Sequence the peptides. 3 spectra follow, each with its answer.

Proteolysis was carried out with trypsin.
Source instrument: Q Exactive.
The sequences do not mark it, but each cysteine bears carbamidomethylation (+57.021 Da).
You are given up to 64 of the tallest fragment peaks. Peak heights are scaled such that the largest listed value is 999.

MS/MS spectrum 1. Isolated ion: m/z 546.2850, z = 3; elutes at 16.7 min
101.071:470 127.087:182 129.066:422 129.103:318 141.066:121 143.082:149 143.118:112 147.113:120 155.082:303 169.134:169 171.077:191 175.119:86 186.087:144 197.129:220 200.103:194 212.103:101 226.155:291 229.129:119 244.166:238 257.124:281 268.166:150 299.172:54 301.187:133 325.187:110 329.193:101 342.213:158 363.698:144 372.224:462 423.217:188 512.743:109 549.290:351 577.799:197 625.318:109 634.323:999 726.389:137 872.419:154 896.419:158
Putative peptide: GAAGIPGPKGDRGDSGPK (0.90)
Theoretical neutral mass: 1635.8329 Da | Precursor mass error: +0.2 ppm | Share of listed intensity explained: 50% | Cleavages seen: 8 of 17 | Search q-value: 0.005 | Neutral mass: 1635.833 Da
Explained peaks: {"101.071": "a2", "129.066": "b2", "129.103": "y1-H2O", "147.113": "y1", "200.103": "b3", "226.155": "y2-H2O", "229.129": "a4", "244.166": "y2", "257.124": "b4", "268.166": "internal-GIP", "301.187": "y3", "325.187": "internal-GIPG", "625.318": "b14²⁺", "634.323": "y13²⁺"}

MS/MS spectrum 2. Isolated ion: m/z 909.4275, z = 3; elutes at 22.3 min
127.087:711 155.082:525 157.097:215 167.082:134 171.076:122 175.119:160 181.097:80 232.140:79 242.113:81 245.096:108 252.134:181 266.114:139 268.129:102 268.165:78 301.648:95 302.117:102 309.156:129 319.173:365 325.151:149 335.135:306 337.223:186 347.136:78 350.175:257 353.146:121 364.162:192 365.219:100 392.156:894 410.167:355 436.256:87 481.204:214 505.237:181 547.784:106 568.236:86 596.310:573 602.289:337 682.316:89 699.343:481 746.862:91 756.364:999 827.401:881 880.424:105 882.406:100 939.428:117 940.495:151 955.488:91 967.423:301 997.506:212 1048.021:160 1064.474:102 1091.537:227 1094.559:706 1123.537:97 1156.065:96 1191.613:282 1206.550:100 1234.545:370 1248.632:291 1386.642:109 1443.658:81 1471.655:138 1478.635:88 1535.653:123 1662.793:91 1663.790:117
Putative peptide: [Gln->pyro-Glu]-QGPSGSSGERGPPGPM[Oxidation]GPPGIAGPPGESGR (0.98)
Theoretical neutral mass: 2725.2514 Da | Precursor mass error: +3.4 ppm | Share of listed intensity explained: 77% | Cleavages seen: 16 of 29 | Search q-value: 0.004 | Neutral mass: 2725.261 Da
Explained peaks: {"127.087": "internal-GP-CO", "155.082": "internal-GP", "175.119": "y1", "232.140": "y2", "242.113": "internal-GPS", "245.096": "internal-PM[Oxidation]", "252.134": "internal-GPP", "266.114": "b3", "268.165": "internal-PGI", "301.648": "y6²⁺", "302.117": "internal-GPM[Oxidation]", "309.156": "internal-GPPG", "319.173": "y3", "325.151": "a4", "335.135": "b4-H2O", "350.175": "y7²⁺", "353.146": "b4", "365.219": "internal-PPGI", "392.156": "b5-H2O", "410.167": "b5", "436.256": "internal-PPGIA", "505.237": "y5", "547.784": "y12²⁺", "596.310": "y13²⁺", "602.289": "y6", "682.316": "y7-NH3", "699.343": "y7", "746.862": "y16²⁺", "756.364": "y8", "827.401": "y9", "997.506": "y11", "1094.559": "y12", "1191.613": "y13", "1206.550": "a14", "1234.545": "b14", "1248.632": "y14", "1471.655": "b17-CH4SO", "1478.635": "b16", "1535.653": "b17"}

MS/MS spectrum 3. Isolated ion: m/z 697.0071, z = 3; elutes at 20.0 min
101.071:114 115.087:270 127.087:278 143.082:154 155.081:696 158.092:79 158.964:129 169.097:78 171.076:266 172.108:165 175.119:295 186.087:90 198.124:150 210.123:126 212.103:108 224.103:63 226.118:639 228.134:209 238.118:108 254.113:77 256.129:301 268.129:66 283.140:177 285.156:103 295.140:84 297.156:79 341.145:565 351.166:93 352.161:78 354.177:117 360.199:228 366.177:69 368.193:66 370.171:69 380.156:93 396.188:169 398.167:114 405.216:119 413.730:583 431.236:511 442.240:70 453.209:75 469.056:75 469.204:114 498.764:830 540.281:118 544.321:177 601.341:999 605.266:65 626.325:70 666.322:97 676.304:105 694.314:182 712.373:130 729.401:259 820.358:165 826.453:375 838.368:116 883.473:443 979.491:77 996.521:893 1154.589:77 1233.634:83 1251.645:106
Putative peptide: GSPGADGPAGAPGTPGPQGISGQR (0.90)
Theoretical neutral mass: 2087.9984 Da | Precursor mass error: +0.5 ppm | Share of listed intensity explained: 40% | Cleavages seen: 6 of 23 | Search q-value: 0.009 | Neutral mass: 2087.999 Da
Explained peaks: {"101.071": "imm. Q", "158.092": "y1-NH3", "175.119": "y1", "224.103": "b3-H2O", "226.118": "internal-PGA", "238.118": "internal-PGT-H2O", "256.129": "internal-PGT", "283.140": "internal-GPQ", "297.156": "internal-PAGA", "341.145": "internal-PGAD", "352.161": "b5-H2O", "360.199": "y3", "370.171": "b5", "398.167": "internal-PGADG", "498.764": "y10²⁺", "540.281": "y11-H2O²⁺", "626.325": "y13²⁺", "820.358": "b11-H2O", "838.368": "b11", "979.491": "y10-NH3", "996.521": "y10", "1154.589": "y12", "1233.634": "y13-H2O", "1251.645": "y13"}